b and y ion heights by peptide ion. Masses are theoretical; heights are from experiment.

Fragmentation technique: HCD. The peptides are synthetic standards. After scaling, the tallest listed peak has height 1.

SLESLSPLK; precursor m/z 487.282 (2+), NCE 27
(147.113 0.03) y1, (201.123 0.41) b2, (330.166 0.06) b3, (357.250 0.19) y3, (417.198 0.02) b4, (443.766 0.02) y8^2, (444.282 0.14) y4, (557.366 0.07) y5,
(644.398 0.39) y6, (773.440 1.00) y7, (886.524 0.01) y8

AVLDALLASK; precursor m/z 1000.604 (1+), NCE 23
(305.182 0.12) y3, (418.266 0.51) y4, (470.261 0.28) b5, (531.350 0.28) y5, (583.345 0.76) b6, (602.387 0.50) y6, (696.429 0.58) b7, (767.466 1.00) b8,
(830.498 0.14) y8, (854.498 0.39) b9

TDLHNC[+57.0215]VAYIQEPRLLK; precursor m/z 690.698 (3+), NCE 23
(147.113 0.32) y1, (217.082 0.16) b2, (260.197 0.03) y2, (313.721 0.26) y5^2, (378.242 0.03) y6^2, (442.272 0.35) y7^2, (456.206 0.29) b8^2, (467.225 0.29) b4,
(498.814 0.29) y8^2, (537.737 0.45) b9^2, (580.345 0.29) y9^2, (594.279 0.23) b10^2, (615.864 0.19) y10^2, (626.435 0.81) y5, (658.309 0.16) b11^2, (665.398 0.06) y11^2,
(722.830 0.23) b12^2, (741.298 0.06) b6, (745.413 0.19) y12^2, (755.477 0.52) y6, (802.435 1.00) y13^2, (840.367 0.23) b7, (849.407 0.06) b14^2, (870.964 0.81) y14^2,
(883.536 0.94) y7, (905.949 0.29) b15^2, (911.404 0.58) b8, (927.506 0.35) y15^2, (962.491 0.68) b16^2, (996.620 0.35) y8, (1074.467 0.68) b9, (1159.683 0.19) y9,
(1187.551 0.19) b10

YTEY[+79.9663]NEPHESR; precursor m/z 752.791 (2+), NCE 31
(175.119 0.07) y1, (262.151 0.25) y2, (265.118 0.10) b2, (391.194 0.15) y3, (394.161 0.04) b3, (528.253 0.10) y4, (556.214 0.08) y8^2, (620.735 0.16) y9^2,
(625.305 1.00) y5, (637.191 0.06) b4, (671.259 0.29) y10^2, (751.233 0.05) b5, (754.348 0.16) y6, (868.391 0.23) y7, (880.276 0.07) b6, (1111.420 0.20) y8,
(1114.388 0.02) b8, (1240.463 0.18) y9, (1243.430 0.04) b9, (1341.511 0.02) y10

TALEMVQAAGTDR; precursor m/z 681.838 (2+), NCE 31
(173.092 0.44) b2, (175.119 0.16) y1, (286.176 0.26) b3, (290.146 0.04) y2, (391.194 0.03) y3, (409.212 0.02) y8^2, (415.219 0.26) b4, (448.215 0.28) y4,
(474.732 0.02) y9^2, (519.252 0.38) y5, (546.259 0.11) b5, (590.289 0.55) y6, (595.795 0.02) y11^2, (645.328 0.06) b6, (718.348 1.00) y7, (773.386 0.02) b7,
(817.416 0.82) y8, (844.423 0.03) b8, (948.457 0.85) y9, (1077.499 0.63) y10, (1190.583 0.21) y11

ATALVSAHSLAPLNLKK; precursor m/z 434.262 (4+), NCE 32
(147.113 0.18) y1, (173.092 0.74) b2, (244.129 0.04) b3, (275.208 0.30) y2, (356.739 0.46) y6^2, (388.292 0.17) y3, (459.945 0.05) y13^3, (502.335 0.49) y4,
(560.846 0.51) y10^2, (596.364 0.15) y11^2, (615.419 0.21) y5, (639.880 0.84) y12^2, (689.414 0.93) y13^2, (712.472 1.00) y6, (745.956 0.20) y14^2, (781.475 0.02) y15^2,
(783.509 0.43) y7, (896.593 0.33) y8, (983.625 0.68) y9, (1120.684 0.05) y10

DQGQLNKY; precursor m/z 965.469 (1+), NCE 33
(244.093 0.94) b2, (301.114 0.29) b3, (310.176 0.41) y2, (424.219 0.54) y3, (429.173 1.00) b4, (537.303 0.46) y4, (542.257 0.56) b5, (656.300 0.16) b6,
(722.383 0.21) y6, (850.442 0.19) y7